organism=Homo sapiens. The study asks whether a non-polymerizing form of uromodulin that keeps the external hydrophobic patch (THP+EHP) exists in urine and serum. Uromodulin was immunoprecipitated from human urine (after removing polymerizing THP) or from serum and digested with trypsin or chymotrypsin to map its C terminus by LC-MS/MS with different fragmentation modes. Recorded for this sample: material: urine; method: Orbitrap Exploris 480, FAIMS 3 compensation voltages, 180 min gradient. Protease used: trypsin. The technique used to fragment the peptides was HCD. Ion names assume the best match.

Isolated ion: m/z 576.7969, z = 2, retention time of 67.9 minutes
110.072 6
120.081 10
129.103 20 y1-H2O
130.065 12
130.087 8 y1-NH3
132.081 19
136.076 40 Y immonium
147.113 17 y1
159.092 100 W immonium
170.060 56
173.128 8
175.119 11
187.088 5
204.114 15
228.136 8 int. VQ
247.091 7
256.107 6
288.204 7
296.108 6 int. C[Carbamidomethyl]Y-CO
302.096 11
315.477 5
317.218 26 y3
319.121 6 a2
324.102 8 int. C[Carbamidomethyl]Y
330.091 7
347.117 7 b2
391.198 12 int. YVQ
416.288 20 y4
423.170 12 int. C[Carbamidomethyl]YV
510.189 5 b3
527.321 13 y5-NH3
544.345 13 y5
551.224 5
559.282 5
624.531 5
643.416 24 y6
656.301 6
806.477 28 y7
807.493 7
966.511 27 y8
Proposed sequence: WC[Carbamidomethyl]YVQVGLK (almost certain)
Formula: C54H81N13O13S
Share of listed intensity explained: 65%
Source protein: Urokinase-type plasminogen activator (PLAU, P00749)
Position in protein: 132-140
Neutral mass: 1151.579 Da
Specificity: one end was not made by the enzyme